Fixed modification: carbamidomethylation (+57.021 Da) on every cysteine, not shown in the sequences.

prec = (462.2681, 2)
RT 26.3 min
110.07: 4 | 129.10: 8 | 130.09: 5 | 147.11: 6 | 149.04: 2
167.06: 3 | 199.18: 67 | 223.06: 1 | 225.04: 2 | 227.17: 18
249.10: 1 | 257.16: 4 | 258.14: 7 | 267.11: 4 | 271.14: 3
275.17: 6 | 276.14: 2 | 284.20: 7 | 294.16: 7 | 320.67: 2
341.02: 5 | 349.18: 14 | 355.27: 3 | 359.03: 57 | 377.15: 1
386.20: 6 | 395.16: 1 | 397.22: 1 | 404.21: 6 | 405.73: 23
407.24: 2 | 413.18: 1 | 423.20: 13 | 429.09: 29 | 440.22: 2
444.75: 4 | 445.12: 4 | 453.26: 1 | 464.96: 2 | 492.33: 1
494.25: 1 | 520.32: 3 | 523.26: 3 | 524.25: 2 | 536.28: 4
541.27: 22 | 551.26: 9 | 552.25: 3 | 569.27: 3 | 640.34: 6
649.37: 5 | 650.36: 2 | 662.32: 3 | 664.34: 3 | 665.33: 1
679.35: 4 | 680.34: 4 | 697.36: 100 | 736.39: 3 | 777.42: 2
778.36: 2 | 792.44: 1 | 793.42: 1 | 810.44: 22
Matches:
1. LLGVHEQK | 99%
Mods: none
Elemental formula: C41H70N12O12
Explained intensity: 72%
Precursor neutral mass: 922.522 Da
Ion assignments:
imm(H): 110.07
y1-H2O: 129.10
y1-NH3: 130.09
y1: 147.11
a2: 199.18
b2: 227.17
int. HE-H2O: 249.10
y2-H2O: 257.16
y2-NH3: 258.14
int. HE: 267.11
y4++: 271.14
y2: 275.17
b3: 284.20
int. GVH: 294.16
y5++: 320.67
y6++: 349.18
int. HEQ-H2O: 377.15
y3-H2O: 386.20
int. HEQ: 395.16
y7-NH3++: 397.22
y3: 404.21
y7++: 405.73
int. LGVH: 407.24
int. GVHE: 423.20
precursor-H2O++: 453.26
a5: 492.33
b5: 520.32
y4-H2O: 523.26
y4: 541.27
y5: 640.34
b6: 649.37
y6-H2O: 679.35
y6-NH3: 680.34
y6: 697.36
b7: 777.42
y7-H2O: 792.44
y7-NH3: 793.42
y7: 810.44

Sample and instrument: Taxonomy: Homo sapiens. Fragmentation was carried out by HCD.